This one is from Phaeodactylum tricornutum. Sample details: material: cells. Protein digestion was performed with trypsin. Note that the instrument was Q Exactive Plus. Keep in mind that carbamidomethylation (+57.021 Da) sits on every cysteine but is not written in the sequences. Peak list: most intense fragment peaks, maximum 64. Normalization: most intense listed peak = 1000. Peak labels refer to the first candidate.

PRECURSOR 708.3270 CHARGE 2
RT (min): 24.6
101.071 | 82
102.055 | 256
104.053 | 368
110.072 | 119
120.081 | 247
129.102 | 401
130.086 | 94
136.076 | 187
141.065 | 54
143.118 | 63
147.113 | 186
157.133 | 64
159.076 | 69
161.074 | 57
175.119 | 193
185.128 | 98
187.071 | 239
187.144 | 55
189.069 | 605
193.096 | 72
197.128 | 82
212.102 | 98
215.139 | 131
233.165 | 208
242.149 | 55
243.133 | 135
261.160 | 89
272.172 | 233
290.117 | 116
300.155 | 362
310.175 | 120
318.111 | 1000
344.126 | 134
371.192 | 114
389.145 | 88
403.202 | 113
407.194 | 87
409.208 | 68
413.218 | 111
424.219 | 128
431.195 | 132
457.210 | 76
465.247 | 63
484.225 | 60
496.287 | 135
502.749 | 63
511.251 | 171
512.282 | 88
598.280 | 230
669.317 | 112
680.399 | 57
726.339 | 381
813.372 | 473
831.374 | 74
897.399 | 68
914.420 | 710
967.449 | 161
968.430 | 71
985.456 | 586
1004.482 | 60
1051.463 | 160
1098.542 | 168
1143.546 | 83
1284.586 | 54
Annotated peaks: {"y1": 147.113, "y2": 310.175, "y3": 424.219, "y4": 511.251, "y5": 598.280, "y6": 669.317, "y7": 726.339, "y8": 813.372, "y8^2+": 407.194, "y9": 914.420, "y10": 985.456, "y11": 1098.542, "b2": 189.069, "b3": 318.111, "b4": 431.195, "y1-H2O": 129.102, "y1-NH3": 130.086, "y9-NH3": 897.399, "y10-H2O": 967.449, "y10-NH3": 968.430, "b5-H2O": 484.225, "a2": 161.074, "a3": 290.117, "a4": 403.202, "AS-H2O internal": 141.065, "LA-CO internal": 157.133, "AS internal": 159.076, "LA internal": 185.128, "GE internal": 187.071, "EL-CO internal": 215.139, "EL internal": 243.133, "GEL internal": 300.155, "GELA internal": 371.192, "imm. E": 102.055, "imm. M": 104.053, "imm. Y": 136.076}
Likeliest peptide: MGELATSGASSNYK
Reliability: 99%
Next best: n/a
Chemical formula: C58H94N16O23S | Calculated monoisotopic mass: 1414.6398 Da | Precursor error: -0.3 ppm | Bonds covered: 12 of 13 | Protein: Heat shock protein Hsp70 (HSP70F, B7GE61) | Location: 48-61 | Protein's organism: Phaeodactylum tricornutum | Order not fixed by the main ion series: M1-G2